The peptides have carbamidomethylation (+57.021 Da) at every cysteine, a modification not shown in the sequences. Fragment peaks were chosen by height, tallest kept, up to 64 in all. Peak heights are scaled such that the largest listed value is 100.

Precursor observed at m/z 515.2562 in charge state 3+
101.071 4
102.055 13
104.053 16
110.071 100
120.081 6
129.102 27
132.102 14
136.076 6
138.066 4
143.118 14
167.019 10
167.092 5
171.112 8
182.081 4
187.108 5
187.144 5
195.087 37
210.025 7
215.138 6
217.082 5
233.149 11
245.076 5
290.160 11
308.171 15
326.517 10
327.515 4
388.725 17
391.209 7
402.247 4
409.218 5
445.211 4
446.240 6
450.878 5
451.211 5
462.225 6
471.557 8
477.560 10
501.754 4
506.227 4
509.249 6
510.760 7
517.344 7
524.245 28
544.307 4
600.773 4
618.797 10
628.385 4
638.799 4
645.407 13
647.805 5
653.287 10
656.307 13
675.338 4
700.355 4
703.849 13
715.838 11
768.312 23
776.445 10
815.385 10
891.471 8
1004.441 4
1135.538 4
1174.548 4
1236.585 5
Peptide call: HGITDEDMQRKTL (prob. 0.99)
Mods: none
Formula: C63H106N20O23S
Monoisotopic mass: 1542.7460 Da
Bond coverage: 11 of 12
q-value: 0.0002
Protein match: Rabphilin-3A (RPH3A, Q9Y2J0)
Organism: Homo sapiens
Precursor neutral mass: 1542.747 Da
Peaks accounted for:
ion	m/z
Q immonium	101.07
E immonium	102.06
M immonium	104.05
H immonium	110.07
y1	132.10
int. GI-CO	143.12
a2	167.09
int. GI	171.11
b2	195.09
y2-H2O	215.14
int. TD	217.08
y2	233.15
int. DE	245.08
b3-H2O	290.16
b3	308.17
y6^2	388.73
b4-H2O	391.21
b4	409.22
y7^2	446.24
y8-H2O^2	501.75
prec-H2O^3	509.25
y8^2	510.76
y4	517.34
b5	524.25
y10^2	618.80
y5	645.41
b6	653.29
b11^2	656.31
y11^2	675.34
y12^2	703.85
b7	768.31
y6	776.45
y7	891.47
y9	1135.54
y10	1236.59

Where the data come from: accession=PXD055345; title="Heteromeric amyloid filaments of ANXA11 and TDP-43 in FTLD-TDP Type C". The biological material was derived from Homo sapiens. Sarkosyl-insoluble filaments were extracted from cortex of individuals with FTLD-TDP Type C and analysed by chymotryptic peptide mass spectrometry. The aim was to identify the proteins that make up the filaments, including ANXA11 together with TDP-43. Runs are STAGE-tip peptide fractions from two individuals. Sample details: material: prefrontal cortex, sarkosyl-insoluble filament extract; clinical group: FTLD-TDP type C; extract: sarkosyl-insoluble, chymotrypsin digest; fraction: 1. Digest: chymotrypsin. Setup: Q Exactive Plus, HCD.